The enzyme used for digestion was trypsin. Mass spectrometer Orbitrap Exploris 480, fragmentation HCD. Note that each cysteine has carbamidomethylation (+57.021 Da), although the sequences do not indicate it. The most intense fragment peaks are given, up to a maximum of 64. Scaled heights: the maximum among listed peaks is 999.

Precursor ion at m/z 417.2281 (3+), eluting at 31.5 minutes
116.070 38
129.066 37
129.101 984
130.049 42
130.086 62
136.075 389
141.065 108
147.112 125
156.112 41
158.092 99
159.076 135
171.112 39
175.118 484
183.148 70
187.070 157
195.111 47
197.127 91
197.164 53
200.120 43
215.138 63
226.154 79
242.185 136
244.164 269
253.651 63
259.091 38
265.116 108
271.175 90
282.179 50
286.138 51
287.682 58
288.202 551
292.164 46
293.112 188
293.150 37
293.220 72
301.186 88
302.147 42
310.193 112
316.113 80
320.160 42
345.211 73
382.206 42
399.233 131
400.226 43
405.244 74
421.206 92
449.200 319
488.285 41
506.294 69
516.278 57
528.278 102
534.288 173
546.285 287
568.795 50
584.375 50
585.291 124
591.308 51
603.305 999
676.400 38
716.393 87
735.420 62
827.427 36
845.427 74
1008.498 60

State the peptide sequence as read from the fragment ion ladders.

Precursor at m/z 417.2281 and 3+, hence neutral mass 1248.662 Da.

y ladder as read from the C-terminus, with water plus a proton (19.018) as the base:
y1 175.118: +156.100 = R
y2 288.202: +113.084 = L/I
y4 546.285: +258.083 = a mass that would fit E + E
y5 603.305: +57.020 = G
y6 716.393: +113.088 = L/I
y7 845.427: +129.034 = E
y8 1008.498: +163.071 = Y
From the final y ion to the full peptide (MH+): 241.17 = a gap that may be K + L/I (this step gives no order)

b series | from N-terminus | start H+ (1.007):
b2 242.185: +241.178 = a gap that may be K + L/I (this step gives no order)
b3 405.244: +163.059 = Y
b4 534.288: +129.044 = E

Putting the steps together: (241.178 Da)YELG(258.083 Da)LR. This is not a full sequence. L is written for L/I.

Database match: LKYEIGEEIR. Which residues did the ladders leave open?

Gap 241.178 -> LK (241.179)
Gap 258.083 -> EE (258.085)
Peptide mass: 1248.671 Da (calculated).

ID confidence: firm
Peak annotations:
136.075,imm. Y
158.092,y1-NH3
159.076,int(GE-CO)
171.112,int(IG)
175.118,y1
187.070,int(GE)
200.120,y3-H2O²⁺
242.185,b2
259.091,int(EE)
265.116,int(YE-CO)
271.175,y2-NH3
288.202,y2
292.164,int(KY)
293.112,int(YE)
293.150,y5-H2O²⁺
316.113,int(GEE)
399.233,y3-H2O
405.244,b3
421.206,int(KYE)
506.294,a4
516.278,b4-H2O
528.278,y4-H2O
534.288,b4
546.285,y4
568.795,y9²⁺
585.291,y5-H2O
603.305,y5
716.393,y6
827.427,y7-H2O
845.427,y7
1008.498,y8